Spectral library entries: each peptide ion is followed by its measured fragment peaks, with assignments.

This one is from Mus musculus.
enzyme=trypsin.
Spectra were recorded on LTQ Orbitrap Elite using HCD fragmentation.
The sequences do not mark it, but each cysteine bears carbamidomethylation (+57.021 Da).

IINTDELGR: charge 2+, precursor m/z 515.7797
110.071 218
120.080 120
127.086 110
129.066 476
129.102 325
130.086 127
133.042 94
136.075 545
143.118 87
145.097 87
147.076 133
147.112 279
155.082 140
156.076 194
158.092 124 y1-NH3
171.076 238
173.092 148
173.128 205
175.118 635 y1
181.527 183
183.113 114
185.092 127
188.104 94
199.107 95
199.180 682 a2
201.123 120
212.102 154
213.087 138
216.098 132
218.149 98
223.072 129
227.175 266 b2
228.134 120
232.141 93 y2
240.097 576
258.109 204
258.146 109
271.177 92
288.203 115
289.186 106
328.199 113 y3-NH3
345.224 832 y3
346.891 88
369.220 89
424.195 97
444.293 318
468.253 151
474.268 213 y4
476.252 102
482.309 112
519.268 104
545.341 413
589.293 211 y5
642.359 179
659.383 598
686.345 107
690.342 193 y6
755.441 106
758.372 100
772.469 634
786.378 126 y7-H2O
787.362 257 y7-NH3
804.384 999 y7
917.469 147 y8
Certainty: very strong

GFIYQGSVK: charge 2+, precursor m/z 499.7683
110.071 25
120.081 677 imm F
120.091 27
127.087 33
129.102 104 y1-H2O
130.086 80 y1-NH3
136.076 283 imm Y
147.113 173 y1
155.081 29
158.093 22 int. QG-CO
168.076 25
171.076 21
175.119 114
177.102 999 a2
181.097 55
181.532 55
183.149 43
186.087 44 int. QG
199.180 59
205.097 298 b2
226.119 43
227.175 77
233.165 39
246.181 89 y2
249.160 109 int. IY-CO
255.109 74 int. QGS-H2O
257.161 85
273.119 33 int. QGS
273.159 24
275.101 26
277.155 37 int. IY
282.183 19
292.129 169 int. YQ
309.156 47
318.182 52 b3
326.182 37
333.213 74 y3
335.149 62
349.149 48 int. YQG
354.176 90
372.184 37 int. QGSV
372.225 47 y4-H2O
388.219 33
390.234 326 y4
401.147 22
403.183 34
405.215 29 int. IYQ
418.171 103
436.181 62 int. YQGS
483.330 33
507.258 36
517.240 44
518.293 190 y5
564.219 71
646.316 53
663.345 31 y6-H2O
664.338 25
677.301 35
681.355 721 y6
728.332 19
755.332 45
773.396 25
774.357 78
794.439 277 y7
Certainty: very strong

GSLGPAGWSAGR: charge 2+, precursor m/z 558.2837
110.071 39
115.086 31
117.065 37 a2
120.080 94
127.085 156 int. GP-CO
129.101 53
131.117 43
136.074 87
141.101 144 int. PA-CO
145.060 60 b2
147.111 53
155.080 242 int. GP
158.091 44 y1-NH3
159.090 31 imm W
169.096 124 int. PA
171.075 73
171.111 49 int. LG
173.127 59 int. SL-CO
175.118 192 y1
177.101 32
181.530 49
201.122 64 int. SL
202.081 58
210.026 31
212.102 35
212.138 79
215.112 49 y2-NH3
215.138 45
216.097 44 int. SAG
226.117 153 int. GPA
232.139 45 y2
240.133 271 b3-H2O
242.148 44
252.132 51
256.128 32
258.144 84 b3
268.130 30
269.159 30
270.143 46
283.139 53 int. GPAG
287.172 34 a4
295.139 36
297.155 44 b4-H2O
300.118 57
303.177 83 y3
315.164 84 b4
384.200 49
390.208 383 y4
401.202 248 y8 2+
412.201 36
429.711 49 y9 2+
430.220 58
441.222 53
469.218 44
541.271 85
576.288 280 y5
633.309 930 y6
704.346 594 y7
784.371 45 y8-NH3
801.399 999 y8
803.369 31
841.397 60 y9-NH3
858.422 916 y9
971.508 45 y10
Certainty: very strong

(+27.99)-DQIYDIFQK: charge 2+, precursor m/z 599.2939
110.070 43
115.124 34
120.080 624 imm F
124.055 54
129.065 119
129.102 145 y1-H2O
130.086 123 y1-NH3
133.086 344
136.076 134 imm Y
144.029 74 b1
147.113 271 y1
147.831 47
153.055 65
158.093 46
161.055 467
163.086 231
165.102 66
173.129 53
175.119 58
177.112 129
181.527 119
181.544 81
183.112 52
183.149 93
185.093 59
185.165 109
191.082 93
213.160 55
226.082 79
229.118 63 int. DI
239.149 113
244.093 280 a2
249.125 70
254.077 416 b2-H2O
257.161 91 y2-H2O
258.145 250 y2-NH3
261.158 73 int. IF
272.088 999 b2
272.173 58
275.171 184 y2
276.134 189 int. FQ
279.099 92 int. YD
283.174 152
322.140 109
327.202 72
339.166 135
340.151 105
357.179 81 a3
359.561 58
376.187 58 int. DIF
385.172 164 b3
392.182 343 int. IYD
422.240 363 y3
439.898 55
511.261 81
535.324 231 y4
611.080 57
645.259 68
650.355 227 y5
813.416 696 y6
878.448 96
926.498 115 y7
1007.512 79
Certainty: strong